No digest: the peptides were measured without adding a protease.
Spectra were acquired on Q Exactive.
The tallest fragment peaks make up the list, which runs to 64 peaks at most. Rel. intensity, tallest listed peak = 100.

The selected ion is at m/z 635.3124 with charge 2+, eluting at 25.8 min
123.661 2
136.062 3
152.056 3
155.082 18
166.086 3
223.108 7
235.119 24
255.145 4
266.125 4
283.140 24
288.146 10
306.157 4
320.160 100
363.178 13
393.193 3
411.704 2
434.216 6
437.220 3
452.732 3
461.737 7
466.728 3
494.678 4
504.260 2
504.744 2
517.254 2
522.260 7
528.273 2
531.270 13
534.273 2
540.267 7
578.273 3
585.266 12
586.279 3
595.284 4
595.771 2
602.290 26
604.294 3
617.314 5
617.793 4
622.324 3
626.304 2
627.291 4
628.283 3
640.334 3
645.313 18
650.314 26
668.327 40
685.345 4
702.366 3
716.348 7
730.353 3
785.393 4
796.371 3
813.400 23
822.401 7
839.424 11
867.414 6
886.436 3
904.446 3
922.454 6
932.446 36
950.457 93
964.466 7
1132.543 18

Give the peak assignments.
y1 at 166.086, y2 at 223.108, y3 at 320.160, y6 at 602.290, y7 at 730.353, y8 at 867.414, y9 at 964.466, y11 at 1132.543, b2 at 235.119, b3 at 306.157, b5 at 540.267, b6 at 668.327, b8 at 822.401, b8++ at 411.704, b9 at 950.457, y6-NH3 at 585.266, b3-H2O at 288.146, b5-H2O at 522.260, b6-H2O at 650.314, b9-H2O at 932.446, b9-H2O++ at 466.728, a6 at 640.334, precursor-H2O++ at 626.304, internal-PG at 155.082, internal-HQ at 266.125, internal-QPG at 283.140, internal-PHQ at 363.178, internal-APHQ at 434.216, internal-PHQPG at 517.254, internal-PAPHQ at 531.270, internal-PHQPGQ at 645.313

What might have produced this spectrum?
HPAPHQPGQPGF
ID confidence: 0.99

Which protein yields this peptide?
Transducin-like enhancer protein 3 (TLE3, Q04726), residues 7 to 18.

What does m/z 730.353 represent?
What appears at m/z 730.353 is y7, namely the last 7 residues (QPGQPGF), charge 1+.

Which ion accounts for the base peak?
That peak, m/z 320.160, is y3: the last 3 residues (PGF), charge 1+.

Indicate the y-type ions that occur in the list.
y1, y2, y3, y6, y7, y8, y9 and y11.